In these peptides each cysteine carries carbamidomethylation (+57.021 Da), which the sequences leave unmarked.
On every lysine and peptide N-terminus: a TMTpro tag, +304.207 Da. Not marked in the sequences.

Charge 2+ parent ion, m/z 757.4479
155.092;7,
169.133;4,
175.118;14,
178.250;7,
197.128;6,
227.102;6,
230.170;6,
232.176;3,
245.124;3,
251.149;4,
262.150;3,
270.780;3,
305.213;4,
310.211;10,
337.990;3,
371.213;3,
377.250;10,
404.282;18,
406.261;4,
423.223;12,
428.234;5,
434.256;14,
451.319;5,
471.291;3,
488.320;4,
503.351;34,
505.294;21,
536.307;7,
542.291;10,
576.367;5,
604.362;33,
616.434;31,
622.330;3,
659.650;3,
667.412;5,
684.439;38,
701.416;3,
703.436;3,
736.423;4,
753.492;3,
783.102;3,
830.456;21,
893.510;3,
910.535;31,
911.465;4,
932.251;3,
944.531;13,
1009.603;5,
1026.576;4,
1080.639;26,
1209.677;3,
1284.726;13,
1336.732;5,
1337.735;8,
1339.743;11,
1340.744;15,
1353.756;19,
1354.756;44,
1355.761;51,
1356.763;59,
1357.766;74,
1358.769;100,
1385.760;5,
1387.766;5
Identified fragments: 175.118 is y1, 245.124 is y2-NH3, 262.150 is y2, 305.213 is tag ion, 310.211 is PVL internal, 406.261 is a1, 423.223 is VPEP internal, 434.256 is b1, 471.291 is y4-NH3, 488.320 is y4, 505.294 is b2, 536.307 is PEPVL internal, 576.367 is a3, 604.362 is b3, 667.412 is y6-NH3, 684.439 is y6, 701.416 is b4, 830.456 is b5, 893.510 is y8-NH3, 910.535 is y8, 1009.603 is y9, 1026.576 is b7, 1080.639 is y10
Peptide call: EAVPEPVLLSR
Conf.: confident
PTMs: only the fixed ones; Elemental formula: C62[13C]7H117N15[15N]2O20; Theoretical neutral mass: 1512.8836 Da; Precursor mass error: -1.6 ppm; Share of listed intensity explained: 31%; Precursor neutral mass: 1512.881 Da

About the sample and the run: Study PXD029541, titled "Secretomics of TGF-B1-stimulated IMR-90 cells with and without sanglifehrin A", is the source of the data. The material is from Homo sapiens. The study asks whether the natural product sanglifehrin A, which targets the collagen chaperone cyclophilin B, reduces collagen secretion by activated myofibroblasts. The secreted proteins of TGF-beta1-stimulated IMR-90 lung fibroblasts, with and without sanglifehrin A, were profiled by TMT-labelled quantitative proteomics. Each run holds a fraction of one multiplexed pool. Sample details: strain: IMR-90; material: lung fibroblast culture supernatant (secretome); method: TMT multiplexed, Orbitrap Fusion Lumos; extract: tryptic peptides. Enzyme: trypsin.